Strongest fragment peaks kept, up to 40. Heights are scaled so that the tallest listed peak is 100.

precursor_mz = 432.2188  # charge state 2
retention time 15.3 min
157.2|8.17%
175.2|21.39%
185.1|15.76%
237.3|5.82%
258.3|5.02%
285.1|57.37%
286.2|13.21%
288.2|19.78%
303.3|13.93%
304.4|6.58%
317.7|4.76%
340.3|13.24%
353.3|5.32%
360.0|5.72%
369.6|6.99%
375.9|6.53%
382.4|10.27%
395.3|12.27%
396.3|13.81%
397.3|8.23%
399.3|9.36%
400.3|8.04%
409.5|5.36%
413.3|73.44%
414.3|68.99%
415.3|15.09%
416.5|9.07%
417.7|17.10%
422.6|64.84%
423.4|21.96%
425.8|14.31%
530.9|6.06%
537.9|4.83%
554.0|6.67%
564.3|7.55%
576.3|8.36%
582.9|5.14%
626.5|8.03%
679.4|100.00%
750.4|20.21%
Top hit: LADM(ox)ELR
Posterior probability: 0.99
Modified residues: oxidation on M4; Error: +1.4 ppm; Backbone bonds with an ion: 5 of 6; Observed mass: 862.423 Da
Fragment matches: 679.4 -> y5; 175.2 -> y1; 750.4 -> y6; 288.2 -> y2; 185.1 -> b2; 340.3 -> y5 2+; 399.3 -> y3-H2O; 576.3 -> b5; 157.2 -> a2 or y1-H2O; 564.3 -> y4; 375.9 -> y6 2+

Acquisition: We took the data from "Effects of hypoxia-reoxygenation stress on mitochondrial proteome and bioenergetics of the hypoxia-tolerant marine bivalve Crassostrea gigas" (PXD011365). The analysed material came from Magallana gigas. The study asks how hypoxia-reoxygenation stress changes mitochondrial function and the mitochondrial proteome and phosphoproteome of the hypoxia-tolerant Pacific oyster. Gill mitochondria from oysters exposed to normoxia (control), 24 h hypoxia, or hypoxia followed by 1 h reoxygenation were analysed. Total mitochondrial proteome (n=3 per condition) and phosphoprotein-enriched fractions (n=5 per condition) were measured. Conditions of this sample: material: gill mitochondria. The sample was digested using trypsin. The data were collected using CID fragmentation. The fragment scans are low resolution (about ±0.5 m/z).